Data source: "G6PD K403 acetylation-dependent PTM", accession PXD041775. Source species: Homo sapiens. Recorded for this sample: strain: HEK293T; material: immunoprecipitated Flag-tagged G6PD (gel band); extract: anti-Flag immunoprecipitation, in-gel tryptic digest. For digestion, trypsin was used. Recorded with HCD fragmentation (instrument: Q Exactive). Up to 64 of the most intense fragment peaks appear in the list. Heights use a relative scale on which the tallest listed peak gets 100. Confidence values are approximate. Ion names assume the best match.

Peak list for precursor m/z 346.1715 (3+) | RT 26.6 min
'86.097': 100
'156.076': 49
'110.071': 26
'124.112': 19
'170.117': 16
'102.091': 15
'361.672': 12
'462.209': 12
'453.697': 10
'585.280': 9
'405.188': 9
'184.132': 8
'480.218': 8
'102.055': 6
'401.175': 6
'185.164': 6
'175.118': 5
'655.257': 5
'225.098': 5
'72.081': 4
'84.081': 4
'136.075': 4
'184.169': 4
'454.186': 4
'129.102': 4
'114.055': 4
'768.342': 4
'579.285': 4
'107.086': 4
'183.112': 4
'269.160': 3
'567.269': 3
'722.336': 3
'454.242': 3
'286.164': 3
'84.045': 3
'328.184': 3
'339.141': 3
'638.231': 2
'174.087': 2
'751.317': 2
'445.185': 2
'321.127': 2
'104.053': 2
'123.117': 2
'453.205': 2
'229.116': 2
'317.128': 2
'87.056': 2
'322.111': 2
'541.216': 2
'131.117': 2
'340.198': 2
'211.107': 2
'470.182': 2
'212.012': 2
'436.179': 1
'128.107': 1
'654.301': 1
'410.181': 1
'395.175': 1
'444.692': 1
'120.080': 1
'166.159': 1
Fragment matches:
86.10: imm L/I
87.06: imm N
104.05: imm M
110.07: imm H
156.08: y1+
211.11: b2-NH3+
225.10: internal SH
269.16: y2+
317.13: internal MNA
321.13: internal NSH-H2O
339.14: internal NSH
340.20: y3+
361.67: y6++
405.19: y7++
453.21: y8-H2O++
453.70: y8-NH3++
454.19: internal HMNA
454.24: y4+
462.21: y8++
470.18: internal NSHM
585.28: y5+
722.34: y6+
751.32: b7-NH3+
768.34: b7+
Top hit: LNSHMNALH
ID confidence: 0.99
Close rivals: none close
Elemental formula: C43H69N15O13S; Monoisotopic mass: 1035.4920 Da; Intensity explained: 61%; Bonds covered: 8 of 8; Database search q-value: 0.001; Protein: Glucose-6-phosphate 1-dehydrogenase (G6PD, P11413); Species: Homo sapiens; Observed mass: 1035.493 Da; Peptide ends: one end was not made by the enzyme